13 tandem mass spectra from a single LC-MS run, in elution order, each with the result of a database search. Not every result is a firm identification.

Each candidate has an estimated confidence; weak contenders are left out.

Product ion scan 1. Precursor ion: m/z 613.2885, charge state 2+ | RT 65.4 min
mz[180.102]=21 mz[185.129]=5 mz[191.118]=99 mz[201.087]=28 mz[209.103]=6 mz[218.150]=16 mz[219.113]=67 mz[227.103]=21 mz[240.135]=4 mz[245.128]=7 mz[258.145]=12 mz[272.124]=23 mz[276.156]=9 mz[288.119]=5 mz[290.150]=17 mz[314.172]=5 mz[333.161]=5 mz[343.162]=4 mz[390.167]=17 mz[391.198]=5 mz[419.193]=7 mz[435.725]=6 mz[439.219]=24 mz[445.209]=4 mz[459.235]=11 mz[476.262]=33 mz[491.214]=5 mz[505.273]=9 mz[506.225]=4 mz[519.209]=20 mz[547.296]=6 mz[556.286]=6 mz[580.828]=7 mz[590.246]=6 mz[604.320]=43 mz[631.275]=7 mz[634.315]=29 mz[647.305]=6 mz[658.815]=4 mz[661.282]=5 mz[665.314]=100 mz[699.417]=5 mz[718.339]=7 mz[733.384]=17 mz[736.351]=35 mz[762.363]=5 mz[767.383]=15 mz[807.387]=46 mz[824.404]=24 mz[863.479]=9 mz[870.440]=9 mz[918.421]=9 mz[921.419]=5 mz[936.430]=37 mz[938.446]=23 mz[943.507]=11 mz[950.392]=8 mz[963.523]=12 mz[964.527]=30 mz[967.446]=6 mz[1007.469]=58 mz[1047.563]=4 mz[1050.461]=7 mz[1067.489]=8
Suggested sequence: AFAEAAPEYEK (0.99)
Backbone bonds with an ion: 7 of 10; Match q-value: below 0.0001; Stretches of unproven order: A1-F2, P7-E8, E10-K11
Assigned peaks: 191.118 a2, 201.087 AE internal, 219.113 b2, 227.103 PE internal, 240.135 AAP internal, 258.145 y2-H2O, 272.124 AEA internal, 276.156 y2, 290.150 b3, 333.161 y5++, 343.162 AEAA internal, 390.167 PEY internal, 391.198 a4, 419.193 b4, 439.219 y3, 519.209 PEYE internal, 647.305 y5-H2O, 665.314 y5, 718.339 y6-H2O, 736.351 y6, 807.387 y7, 918.421 y8-H2O, 936.430 y8, 1007.469 y9

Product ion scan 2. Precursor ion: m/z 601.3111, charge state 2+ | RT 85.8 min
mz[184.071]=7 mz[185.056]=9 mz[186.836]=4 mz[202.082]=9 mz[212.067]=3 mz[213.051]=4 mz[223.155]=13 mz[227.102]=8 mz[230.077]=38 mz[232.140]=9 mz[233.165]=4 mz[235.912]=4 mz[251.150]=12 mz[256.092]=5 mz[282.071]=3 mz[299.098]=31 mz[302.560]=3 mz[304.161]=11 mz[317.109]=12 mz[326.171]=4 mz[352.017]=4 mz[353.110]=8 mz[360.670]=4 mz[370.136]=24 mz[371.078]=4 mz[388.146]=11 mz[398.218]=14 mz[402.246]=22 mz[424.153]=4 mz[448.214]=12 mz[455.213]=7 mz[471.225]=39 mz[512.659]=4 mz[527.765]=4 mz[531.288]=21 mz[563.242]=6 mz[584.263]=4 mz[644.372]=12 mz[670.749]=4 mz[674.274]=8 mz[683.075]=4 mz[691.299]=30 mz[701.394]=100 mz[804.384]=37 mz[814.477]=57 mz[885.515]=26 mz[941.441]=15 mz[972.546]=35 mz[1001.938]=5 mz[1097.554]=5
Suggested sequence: NDSALGLEGAVR (0.99)
Backbone bonds with an ion: 7 of 11; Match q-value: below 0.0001; Stretches of unproven order: N1-D2, G9-R12
Assigned peaks: 202.082 a2, 212.067 b2-H2O, 213.051 b2-NH3, 230.077 b2, 299.098 b3-H2O, 317.109 b3, 370.136 b4-H2O, 388.146 b4, 402.246 y4, 531.288 y5, 644.372 y6, 701.394 y7, 814.477 y8, 885.515 y9, 972.546 y10

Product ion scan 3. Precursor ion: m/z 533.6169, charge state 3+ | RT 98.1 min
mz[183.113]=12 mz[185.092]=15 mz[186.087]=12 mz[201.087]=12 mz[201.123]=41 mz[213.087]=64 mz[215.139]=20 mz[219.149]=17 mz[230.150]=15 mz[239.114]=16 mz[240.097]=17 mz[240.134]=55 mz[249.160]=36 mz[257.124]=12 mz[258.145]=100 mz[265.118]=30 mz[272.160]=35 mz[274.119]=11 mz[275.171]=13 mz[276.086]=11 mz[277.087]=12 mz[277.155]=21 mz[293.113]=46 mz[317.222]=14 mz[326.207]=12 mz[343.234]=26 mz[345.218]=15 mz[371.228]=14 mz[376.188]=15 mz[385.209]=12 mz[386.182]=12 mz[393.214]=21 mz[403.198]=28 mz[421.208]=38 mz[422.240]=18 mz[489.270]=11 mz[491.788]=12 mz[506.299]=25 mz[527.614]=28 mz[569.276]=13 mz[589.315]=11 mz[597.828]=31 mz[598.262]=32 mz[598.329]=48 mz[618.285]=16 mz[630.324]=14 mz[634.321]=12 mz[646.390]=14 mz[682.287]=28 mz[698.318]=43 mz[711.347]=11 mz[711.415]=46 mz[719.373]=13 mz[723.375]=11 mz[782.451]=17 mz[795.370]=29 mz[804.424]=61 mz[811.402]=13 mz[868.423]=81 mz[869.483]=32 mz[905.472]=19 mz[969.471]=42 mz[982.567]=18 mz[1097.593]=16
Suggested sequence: QGAFPDLSAPRPVDK via the M+1 peak (0.90)
Backbone bonds with an ion: 8 of 14; Stretches of unproven order: Q1-G2, P10-K15
Assigned peaks: 186.087 b2, 239.114 b3-H2O, 240.097 b3-NH3, 257.124 b3, 272.160 LSA internal, 386.182 b4-H2O, 491.788 y9++, 589.315 y11-NH3++, 597.828 y11++, 598.262 b6-H2O, 598.329 y11++ 13C, 711.347 b7-H2O, 711.415 y6, 782.451 y7, 869.483 y8, 982.567 y9, 1097.593 y10

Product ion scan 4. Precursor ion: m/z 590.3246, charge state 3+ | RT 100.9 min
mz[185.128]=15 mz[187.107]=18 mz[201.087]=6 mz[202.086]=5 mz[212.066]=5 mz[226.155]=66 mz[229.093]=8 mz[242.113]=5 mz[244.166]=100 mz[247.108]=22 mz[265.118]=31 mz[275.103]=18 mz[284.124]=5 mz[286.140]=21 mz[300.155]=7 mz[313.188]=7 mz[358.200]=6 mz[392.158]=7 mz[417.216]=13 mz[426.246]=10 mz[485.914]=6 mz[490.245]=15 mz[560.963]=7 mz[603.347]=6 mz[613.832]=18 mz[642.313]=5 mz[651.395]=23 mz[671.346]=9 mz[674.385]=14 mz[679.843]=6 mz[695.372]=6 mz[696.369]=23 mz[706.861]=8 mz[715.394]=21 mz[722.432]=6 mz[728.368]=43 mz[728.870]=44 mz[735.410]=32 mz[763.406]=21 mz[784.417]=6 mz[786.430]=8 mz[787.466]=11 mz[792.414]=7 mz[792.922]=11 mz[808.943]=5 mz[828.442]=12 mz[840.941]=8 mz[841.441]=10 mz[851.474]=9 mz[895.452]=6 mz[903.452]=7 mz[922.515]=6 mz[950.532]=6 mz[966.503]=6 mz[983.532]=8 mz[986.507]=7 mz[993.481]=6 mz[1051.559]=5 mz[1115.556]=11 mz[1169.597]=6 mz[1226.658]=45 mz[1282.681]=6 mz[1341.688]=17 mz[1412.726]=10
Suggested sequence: IADPYRPLENLKDPK (0.90)
Backbone bonds with an ion: 6 of 14; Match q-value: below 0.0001; Stretches of unproven order: P4-N10, K12-D13, P14-K15
Assigned peaks: 185.128 b2, 226.155 y2-H2O, 244.166 y2, 284.124 ADP internal, 300.155 b3, 735.410 y12++, 763.406 b13++, 784.417 y13-NH3++, 792.922 y13++, 828.442 y14++, 1169.597 b10, 1282.681 b11
Another precursor seems to contribute: NNYLAVSLER (2+), giving 229.093 b2, 392.158 b3, 603.347 y5, 674.385 y6, 787.466 y7, 950.532 y8

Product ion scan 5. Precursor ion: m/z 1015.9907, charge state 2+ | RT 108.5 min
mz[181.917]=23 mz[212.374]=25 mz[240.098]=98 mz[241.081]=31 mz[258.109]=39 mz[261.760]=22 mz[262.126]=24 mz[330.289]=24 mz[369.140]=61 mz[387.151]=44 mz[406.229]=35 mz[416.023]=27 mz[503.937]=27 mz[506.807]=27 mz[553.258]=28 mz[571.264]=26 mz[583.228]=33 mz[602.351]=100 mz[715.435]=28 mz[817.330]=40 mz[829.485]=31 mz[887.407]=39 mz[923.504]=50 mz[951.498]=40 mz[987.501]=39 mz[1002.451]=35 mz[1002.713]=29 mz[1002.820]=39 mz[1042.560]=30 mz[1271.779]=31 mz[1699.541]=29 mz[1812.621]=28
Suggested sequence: EQEIAYAMEHNIPVSATK (0.90)
Backbone bonds with an ion: 6 of 17; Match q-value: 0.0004; Stretches of unproven order: E1-Q2, I4-H10, P13-V14, S15-K18
Assigned peaks: 240.098 b2-H2O, 241.081 b2-NH3, 258.109 b2, 369.140 b3-H2O, 387.151 b3, 406.229 y4, 553.258 b5-H2O, 602.351 y6, 715.435 y7, 829.485 y8

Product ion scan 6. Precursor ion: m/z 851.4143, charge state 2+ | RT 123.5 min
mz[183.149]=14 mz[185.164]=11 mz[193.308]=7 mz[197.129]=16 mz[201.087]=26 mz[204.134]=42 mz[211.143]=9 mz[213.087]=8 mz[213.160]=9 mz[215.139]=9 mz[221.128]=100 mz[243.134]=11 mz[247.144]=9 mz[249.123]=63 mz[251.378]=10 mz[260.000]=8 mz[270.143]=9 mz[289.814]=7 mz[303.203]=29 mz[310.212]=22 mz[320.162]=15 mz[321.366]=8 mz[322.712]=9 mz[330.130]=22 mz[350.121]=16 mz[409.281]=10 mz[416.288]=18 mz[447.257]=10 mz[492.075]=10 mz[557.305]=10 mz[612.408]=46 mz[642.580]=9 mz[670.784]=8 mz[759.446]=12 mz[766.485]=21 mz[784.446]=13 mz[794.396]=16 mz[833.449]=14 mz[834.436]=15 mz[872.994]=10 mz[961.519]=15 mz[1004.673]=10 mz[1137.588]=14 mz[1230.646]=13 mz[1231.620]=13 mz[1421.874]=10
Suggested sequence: TFAEEYMAM(+15.99)PVIVGK (0.95)
Backbone bonds with an ion: 8 of 14; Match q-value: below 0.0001; Stretches of unproven order: T1-F2, E4-Y6, M7-A8, P10-V11, G14-K15
Assigned peaks: 185.164 VI-CO internal, 197.129 PV internal, 201.087 AE internal, 204.134 y2, 213.160 VI internal, 221.128 a2, 249.123 b2, 303.203 y3, 310.212 PVI internal, 320.162 b3, 330.130 AEE internal, 350.121 MAM(+15.99) internal, 409.281 PVIV internal, 416.288 y4, 612.408 y6, 759.446 y7, 766.485 y8-CH4SO, 961.519 y9

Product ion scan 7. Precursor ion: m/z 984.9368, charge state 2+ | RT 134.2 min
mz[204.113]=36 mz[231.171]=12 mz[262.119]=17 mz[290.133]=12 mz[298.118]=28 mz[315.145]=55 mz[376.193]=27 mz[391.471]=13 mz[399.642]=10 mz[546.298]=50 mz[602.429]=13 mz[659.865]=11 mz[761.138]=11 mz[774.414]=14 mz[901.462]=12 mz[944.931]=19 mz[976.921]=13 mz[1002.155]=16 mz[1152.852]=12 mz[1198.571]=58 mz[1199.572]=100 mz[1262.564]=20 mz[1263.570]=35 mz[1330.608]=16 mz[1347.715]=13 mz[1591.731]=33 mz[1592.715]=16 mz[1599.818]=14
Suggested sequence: WQFNMPDEM(+15.99)LDAVSNR (0.85); another sequence or form (0.15)
Backbone bonds with an ion: 5 of 15; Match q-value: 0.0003; Stretches of unproven order: W1-Q2, F3-M5, P6-M9, L10-D11, A12-V13, S14-R16
Assigned peaks: 298.118 b2-NH3, 315.145 b2, 376.193 y3, 546.298 y5, 774.414 y7, 1198.571 y11-CH4SO, 1262.564 y11

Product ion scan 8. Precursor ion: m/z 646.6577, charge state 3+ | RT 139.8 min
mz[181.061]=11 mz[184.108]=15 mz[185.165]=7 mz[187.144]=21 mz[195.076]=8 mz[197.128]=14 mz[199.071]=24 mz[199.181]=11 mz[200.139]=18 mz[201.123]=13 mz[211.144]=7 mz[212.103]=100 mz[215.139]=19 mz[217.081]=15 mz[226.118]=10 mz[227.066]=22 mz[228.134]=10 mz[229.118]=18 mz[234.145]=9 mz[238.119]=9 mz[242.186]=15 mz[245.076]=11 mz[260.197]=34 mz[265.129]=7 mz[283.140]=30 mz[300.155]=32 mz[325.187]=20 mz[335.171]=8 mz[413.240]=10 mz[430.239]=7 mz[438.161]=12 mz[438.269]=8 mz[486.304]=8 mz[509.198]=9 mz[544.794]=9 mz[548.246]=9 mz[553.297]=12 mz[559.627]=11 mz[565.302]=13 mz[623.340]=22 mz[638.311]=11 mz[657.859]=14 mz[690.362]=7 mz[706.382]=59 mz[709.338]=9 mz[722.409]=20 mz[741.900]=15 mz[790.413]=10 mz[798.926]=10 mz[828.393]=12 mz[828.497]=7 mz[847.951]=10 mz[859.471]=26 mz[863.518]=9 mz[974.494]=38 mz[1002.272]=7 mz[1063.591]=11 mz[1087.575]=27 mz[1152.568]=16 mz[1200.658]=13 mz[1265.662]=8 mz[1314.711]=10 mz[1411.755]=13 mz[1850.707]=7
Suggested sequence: EDPNAPNILDHVSFEIK (0.99)
Backbone bonds with an ion: 12 of 16; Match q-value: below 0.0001; Stretches of unproven order: E1-D2, S13-E15, I16-K17
Assigned peaks: 217.081 a2, 227.066 b2-H2O, 242.186 y2-H2O, 245.076 b2, 260.197 y2, 283.140 PNA internal, 325.187 PNI internal, 430.239 y7++, 438.161 b4-H2O, 438.269 PNIL internal, 509.198 b5-H2O, 553.297 PNILD internal, 565.302 y15+++, 623.340 y5, 657.859 y11++, 706.382 y12++, 722.409 y6, 741.900 y13++, 790.413 y14-NH3++, 798.926 y14++, 859.471 y7, 974.494 y8, 1087.575 y9, 1200.658 y10, 1314.711 y11, 1411.755 y12

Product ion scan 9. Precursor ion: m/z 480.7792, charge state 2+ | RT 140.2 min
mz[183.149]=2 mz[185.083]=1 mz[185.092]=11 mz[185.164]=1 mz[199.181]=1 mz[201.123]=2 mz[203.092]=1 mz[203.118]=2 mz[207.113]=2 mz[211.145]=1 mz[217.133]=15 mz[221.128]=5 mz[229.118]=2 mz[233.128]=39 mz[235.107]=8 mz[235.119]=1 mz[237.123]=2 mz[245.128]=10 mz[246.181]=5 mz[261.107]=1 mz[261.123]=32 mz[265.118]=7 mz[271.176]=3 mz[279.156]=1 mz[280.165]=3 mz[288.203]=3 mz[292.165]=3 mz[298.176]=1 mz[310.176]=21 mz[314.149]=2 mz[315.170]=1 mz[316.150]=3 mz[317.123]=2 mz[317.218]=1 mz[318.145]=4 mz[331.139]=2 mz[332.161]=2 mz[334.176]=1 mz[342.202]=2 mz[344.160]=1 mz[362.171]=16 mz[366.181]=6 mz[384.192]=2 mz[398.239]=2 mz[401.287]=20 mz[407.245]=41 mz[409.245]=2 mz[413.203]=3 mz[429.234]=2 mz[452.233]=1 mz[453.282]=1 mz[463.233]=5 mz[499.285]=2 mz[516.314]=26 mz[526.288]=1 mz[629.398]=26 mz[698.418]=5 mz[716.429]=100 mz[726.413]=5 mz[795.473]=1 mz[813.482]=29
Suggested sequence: FPSIDLLR (0.99)
Backbone bonds with an ion: 6 of 7; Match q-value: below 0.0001; Stretches of unproven order: L7-R8
Assigned peaks: 185.092 PS internal, 201.123 SI internal, 217.133 a2, 229.118 ID internal, 245.128 b2, 271.176 y2-NH3, 280.165 PSI-H2O internal, 288.203 y2, 298.176 PSI internal, 314.149 b3-H2O, 316.150 SID internal, 332.161 b3, 342.202 IDL internal, 398.239 y7-H2O++, 401.287 y3, 407.245 y7++, 413.203 PSID internal, 429.234 SIDL internal, 499.285 y4-NH3, 516.314 y4, 526.288 PSIDL internal, 629.398 y5, 698.418 y6-H2O, 716.429 y6, 795.473 y7-H2O, 813.482 y7

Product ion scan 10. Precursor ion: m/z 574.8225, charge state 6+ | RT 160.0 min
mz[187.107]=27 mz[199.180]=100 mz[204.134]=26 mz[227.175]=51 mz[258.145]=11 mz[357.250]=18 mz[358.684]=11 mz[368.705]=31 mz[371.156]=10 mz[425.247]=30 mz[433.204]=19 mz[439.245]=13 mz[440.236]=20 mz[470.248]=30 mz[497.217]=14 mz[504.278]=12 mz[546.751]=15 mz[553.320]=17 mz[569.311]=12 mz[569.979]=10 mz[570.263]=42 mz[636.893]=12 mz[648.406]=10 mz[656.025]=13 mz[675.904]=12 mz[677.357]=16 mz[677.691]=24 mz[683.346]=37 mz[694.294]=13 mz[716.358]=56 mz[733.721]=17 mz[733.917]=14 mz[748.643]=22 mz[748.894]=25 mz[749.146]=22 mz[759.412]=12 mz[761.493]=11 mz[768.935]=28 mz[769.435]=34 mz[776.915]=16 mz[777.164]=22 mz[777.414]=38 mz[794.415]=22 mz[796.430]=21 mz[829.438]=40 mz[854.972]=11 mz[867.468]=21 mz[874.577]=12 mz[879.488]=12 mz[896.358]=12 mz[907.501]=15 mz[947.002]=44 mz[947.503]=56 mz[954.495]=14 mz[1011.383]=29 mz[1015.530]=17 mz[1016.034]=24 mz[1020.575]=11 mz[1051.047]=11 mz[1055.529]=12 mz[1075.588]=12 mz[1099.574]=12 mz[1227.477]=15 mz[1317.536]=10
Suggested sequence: ILILSDRPPLQPAHGELVSRPVPEEFLQHR (0.90)
Backbone bonds with an ion: 9 of 29; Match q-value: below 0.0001; Stretches of unproven order: I3-Q11, G15-V22, P23-E24, E25-F26, Q28-R30
Assigned peaks: 199.180 a2, 227.175 b2, 440.236 y3, 553.320 y4, 677.357 y17+++, 677.691 y17+++ 13C, 829.438 y6, 947.002 y16++, 947.503 y16++ 13C, 1015.530 y17++, 1016.034 y17++ 13C, 1051.047 y18++, 1055.529 y8, 1099.574 y19++
Another precursor seems to contribute: SVDGFFHYEDFSALLHNDGK (4+), giving 187.107 b2, 204.134 y2, 433.204 y4, 570.263 y5, 683.346 y6, 796.430 y7, 867.468 y8, 954.495 y9

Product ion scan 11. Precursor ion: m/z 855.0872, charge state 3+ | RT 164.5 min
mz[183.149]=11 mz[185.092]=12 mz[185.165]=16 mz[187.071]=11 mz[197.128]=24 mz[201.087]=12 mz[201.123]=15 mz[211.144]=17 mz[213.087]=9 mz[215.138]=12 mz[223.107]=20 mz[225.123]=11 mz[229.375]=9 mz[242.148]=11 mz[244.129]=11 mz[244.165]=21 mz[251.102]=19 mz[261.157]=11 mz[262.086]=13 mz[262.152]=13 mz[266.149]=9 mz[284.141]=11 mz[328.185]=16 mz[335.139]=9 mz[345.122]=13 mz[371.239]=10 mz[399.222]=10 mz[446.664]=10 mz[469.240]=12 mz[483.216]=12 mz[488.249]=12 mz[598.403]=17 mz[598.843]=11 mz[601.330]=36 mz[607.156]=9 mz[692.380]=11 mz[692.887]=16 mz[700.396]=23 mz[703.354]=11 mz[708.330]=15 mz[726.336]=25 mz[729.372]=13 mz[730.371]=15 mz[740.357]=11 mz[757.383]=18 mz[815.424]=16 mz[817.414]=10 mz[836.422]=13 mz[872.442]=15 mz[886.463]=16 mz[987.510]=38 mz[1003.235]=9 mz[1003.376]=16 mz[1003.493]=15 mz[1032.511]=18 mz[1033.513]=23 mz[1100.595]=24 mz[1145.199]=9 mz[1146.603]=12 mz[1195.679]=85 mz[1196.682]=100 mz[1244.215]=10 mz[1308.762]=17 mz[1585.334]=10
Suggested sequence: SYAETPWWQQSVLTADVPLESR (0.90)
Backbone bonds with an ion: 8 of 21; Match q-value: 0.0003; Stretches of unproven order: S1-Y2, A3-V12, P18-E20, S21-R22
Assigned peaks: 223.107 a2, 244.129 y4-NH3++, 251.102 b2, 262.152 y2, 601.330 y5, 700.396 y6, 815.424 y7, 886.463 y8, 987.510 y9, 1100.595 y10
Another precursor seems to contribute: GGM(+15.99)TVSLSGVEAFLPGSQIDVKPVR (3+), giving 262.086 b3, 371.239 y3, 598.403 y5, 1195.679 y11, 1308.762 y12

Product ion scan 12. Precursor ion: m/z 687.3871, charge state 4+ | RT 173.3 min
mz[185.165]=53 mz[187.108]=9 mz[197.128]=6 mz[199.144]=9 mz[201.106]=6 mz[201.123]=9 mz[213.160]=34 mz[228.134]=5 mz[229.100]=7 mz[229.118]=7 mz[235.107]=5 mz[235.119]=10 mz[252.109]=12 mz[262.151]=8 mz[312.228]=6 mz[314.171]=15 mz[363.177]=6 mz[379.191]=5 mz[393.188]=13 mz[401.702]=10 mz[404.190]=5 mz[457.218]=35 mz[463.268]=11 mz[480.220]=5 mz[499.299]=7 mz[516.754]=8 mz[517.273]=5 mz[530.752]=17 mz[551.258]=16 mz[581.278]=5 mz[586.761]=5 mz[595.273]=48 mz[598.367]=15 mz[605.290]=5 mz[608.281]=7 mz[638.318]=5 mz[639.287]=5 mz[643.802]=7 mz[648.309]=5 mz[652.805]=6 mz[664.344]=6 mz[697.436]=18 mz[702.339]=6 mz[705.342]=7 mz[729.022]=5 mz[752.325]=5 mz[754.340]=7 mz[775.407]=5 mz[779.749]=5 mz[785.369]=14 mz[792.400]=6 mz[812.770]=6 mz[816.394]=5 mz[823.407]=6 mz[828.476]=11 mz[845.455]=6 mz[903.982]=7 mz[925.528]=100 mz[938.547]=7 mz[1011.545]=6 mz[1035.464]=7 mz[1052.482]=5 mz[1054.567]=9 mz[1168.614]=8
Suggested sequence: LVVVDISTIKEYADFKPMVVINPR (0.90)
Backbone bonds with an ion: 11 of 23; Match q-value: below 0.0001; Stretches of unproven order: L1-V2, D5-I6, S7-I9, K10-E11, Y12-K16, I21-R24
Assigned peaks: 185.165 a2, 199.144 VV internal, 201.106 PM-CO internal, 201.123 IS internal, 213.160 b2, 228.134 IN internal, 229.100 PM internal, 229.118 DI internal, 235.107 YA internal, 312.228 b3, 314.171 VVD internal, 463.268 y8++, 499.299 y4, 517.273 y13+++, 598.367 y5, 697.436 y6, 775.407 y13++, 828.476 y7, 845.455 y22+++, 903.982 y15++, 925.528 y8, 1054.567 y18++, 1168.614 y20++
Another precursor seems to contribute: IEHHQQFDPTAVLDVNLQFLGGDR (4+), giving 404.190 y4, 664.344 y6, 792.400 y7, 1035.464 b8

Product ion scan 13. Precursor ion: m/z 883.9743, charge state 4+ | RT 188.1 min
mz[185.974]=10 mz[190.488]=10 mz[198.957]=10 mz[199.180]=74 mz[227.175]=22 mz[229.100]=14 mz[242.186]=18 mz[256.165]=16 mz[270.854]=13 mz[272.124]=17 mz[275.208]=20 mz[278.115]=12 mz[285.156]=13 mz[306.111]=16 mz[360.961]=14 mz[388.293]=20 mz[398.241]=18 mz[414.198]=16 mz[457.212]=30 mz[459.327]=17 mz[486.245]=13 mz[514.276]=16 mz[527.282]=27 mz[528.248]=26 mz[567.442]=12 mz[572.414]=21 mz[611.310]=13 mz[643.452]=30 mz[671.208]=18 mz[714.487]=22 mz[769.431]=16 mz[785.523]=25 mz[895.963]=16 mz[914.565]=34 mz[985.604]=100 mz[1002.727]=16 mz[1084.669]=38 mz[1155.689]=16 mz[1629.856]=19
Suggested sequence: ILGTM(+15.99)LGGYNVKPMIDALSSADNAVAEAAALALKK (0.60); ILGTMLGGYNVKPM(+15.99)IDALSSADNAVAEAAALALKK (0.30)
The fragments leave the site open.
Assigned peaks (first sequence): 199.180 a2, 227.175 b2, 229.100 PM internal, 242.186 LK internal, 256.165 AAL internal, 272.124 AEA internal, 275.208 y2, 278.115 YN internal, 285.156 NAV internal, 306.111 GTM(+15.99) internal, 388.293 y3, 457.212 PMID internal, 459.327 y4, 514.276 b5-H2O, 528.248 PMIDA internal, 572.414 y5, 643.452 y6, 714.487 y7, 785.523 y8, 895.963 b17++, 914.565 y9, 985.604 y10, 1084.669 y11

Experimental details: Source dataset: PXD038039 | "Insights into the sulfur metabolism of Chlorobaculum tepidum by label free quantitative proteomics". Sample: Chlorobaculum tepidum TLS. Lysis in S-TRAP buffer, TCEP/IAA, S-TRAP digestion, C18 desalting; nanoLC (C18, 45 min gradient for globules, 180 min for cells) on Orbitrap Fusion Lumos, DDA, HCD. Recorded for this sample: material: whole cell lysate; time: 20 hours post incubation. Digestion enzyme: trypsin. Tandem mass spectra were obtained by HCD.